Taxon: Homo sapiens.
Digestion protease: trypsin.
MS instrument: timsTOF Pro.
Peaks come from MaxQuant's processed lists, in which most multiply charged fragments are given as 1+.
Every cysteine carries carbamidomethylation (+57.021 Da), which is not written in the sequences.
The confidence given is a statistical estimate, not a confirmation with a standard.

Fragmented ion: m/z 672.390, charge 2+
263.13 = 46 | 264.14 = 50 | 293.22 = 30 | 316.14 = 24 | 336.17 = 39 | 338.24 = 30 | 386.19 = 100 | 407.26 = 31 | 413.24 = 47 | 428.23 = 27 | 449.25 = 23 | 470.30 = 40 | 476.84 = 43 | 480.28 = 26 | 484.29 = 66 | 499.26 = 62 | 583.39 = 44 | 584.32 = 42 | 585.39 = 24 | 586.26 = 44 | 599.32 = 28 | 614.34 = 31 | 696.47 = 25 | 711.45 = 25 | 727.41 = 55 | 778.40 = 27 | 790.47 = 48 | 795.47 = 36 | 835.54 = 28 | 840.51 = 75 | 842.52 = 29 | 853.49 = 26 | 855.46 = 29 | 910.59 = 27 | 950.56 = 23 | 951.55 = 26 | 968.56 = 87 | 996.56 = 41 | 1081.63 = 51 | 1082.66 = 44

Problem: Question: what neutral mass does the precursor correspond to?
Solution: The neutral mass is 1342.765 Da, from (m/z − 1.00728) × 2.

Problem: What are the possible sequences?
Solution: LKDLIAWQIPF 99%

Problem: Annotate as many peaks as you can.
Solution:
ion	m/z
b4	470.30
b5	583.39
b7	840.51
b8	968.56
b8-H2O	950.56